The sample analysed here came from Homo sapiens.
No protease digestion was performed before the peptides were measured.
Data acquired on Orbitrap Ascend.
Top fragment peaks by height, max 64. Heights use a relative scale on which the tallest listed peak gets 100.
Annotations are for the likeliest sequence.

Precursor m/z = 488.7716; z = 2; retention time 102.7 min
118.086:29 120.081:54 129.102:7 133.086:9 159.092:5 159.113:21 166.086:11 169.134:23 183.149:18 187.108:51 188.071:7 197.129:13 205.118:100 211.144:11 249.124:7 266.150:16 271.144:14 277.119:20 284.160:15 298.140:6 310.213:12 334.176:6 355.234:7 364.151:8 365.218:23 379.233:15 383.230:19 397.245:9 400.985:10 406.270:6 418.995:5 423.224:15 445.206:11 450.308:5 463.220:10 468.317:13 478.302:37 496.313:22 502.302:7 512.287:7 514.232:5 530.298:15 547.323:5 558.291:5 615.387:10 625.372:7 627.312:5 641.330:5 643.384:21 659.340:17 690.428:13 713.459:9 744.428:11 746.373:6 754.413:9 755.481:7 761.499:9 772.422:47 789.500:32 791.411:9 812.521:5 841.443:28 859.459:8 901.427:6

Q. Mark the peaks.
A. 118.086: y1; 205.118: y2; 211.144: b2; 310.213: b3; 397.245: b4; 496.313: b5; 643.384: b6; 772.422: b7; 859.459: b8; 187.108: y2-H2O; 463.220: y4-H2O; 379.233: b4-H2O; 478.302: b5-H2O; 625.372: b6-H2O; 754.413: b7-H2O; 841.443: b8-H2O; 183.149: a2; 468.317: a5; 615.387: a6; 744.428: a7; 169.134: int. PV-CO; 197.129: int. PV; 249.124: int. FE-CO; 266.150: int. PVS-H2O; 277.119: int. FE; 284.160: int. PVS; 334.176: int. SVF; 364.151: int. FES; 383.230: int. PVSV; 530.298: int. PVSVF; 659.340: int. PVSVFE; 120.081: Imm-F

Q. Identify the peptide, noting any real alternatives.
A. LPVSVFESV
Est. probability: 95%

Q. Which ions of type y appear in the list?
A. y1 and y2.

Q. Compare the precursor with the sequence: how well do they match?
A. Since the calculated m/z is 488.7711, the error works out to +1.0 ppm.

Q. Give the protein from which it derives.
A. COP9 signalosome complex subunit 6 (COPS6, Q7L5N1), residues 163 to 171.